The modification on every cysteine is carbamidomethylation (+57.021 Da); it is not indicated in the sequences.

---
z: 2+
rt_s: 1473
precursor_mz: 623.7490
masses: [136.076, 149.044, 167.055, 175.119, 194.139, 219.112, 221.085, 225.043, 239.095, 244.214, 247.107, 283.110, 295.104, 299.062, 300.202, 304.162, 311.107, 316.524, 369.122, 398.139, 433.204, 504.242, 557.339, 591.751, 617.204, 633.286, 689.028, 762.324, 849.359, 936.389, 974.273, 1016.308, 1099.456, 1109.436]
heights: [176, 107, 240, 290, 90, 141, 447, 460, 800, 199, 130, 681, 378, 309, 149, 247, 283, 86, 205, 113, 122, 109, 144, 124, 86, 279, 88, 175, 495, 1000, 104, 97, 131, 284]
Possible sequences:
1. M[Oxidation]YSSEEAEER (99%)
Modifications: oxidation on M1; Bonds covered: 9 of 9; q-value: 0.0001; Taxon: Entamoeba histolytica
Assignments: 136.076 (Y immonium); 175.119 (y1); 247.107 (b2-CH4SO); 283.110 (a2); 304.162 (y2); 311.107 (b2); 398.139 (b3); 433.204 (y3); 504.242 (y4); 591.751 (p-CH4SO++); 633.286 (y5); 762.324 (y6); 849.359 (y7); 936.389 (y8); 1099.456 (y9)

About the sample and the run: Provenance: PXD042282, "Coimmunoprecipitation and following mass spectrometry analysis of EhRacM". The sample derives from Entamoeba histolytica HM-1:IMSS. For digestion, trypsin was used. MS/MS acquired on Orbitrap Fusion Lumos.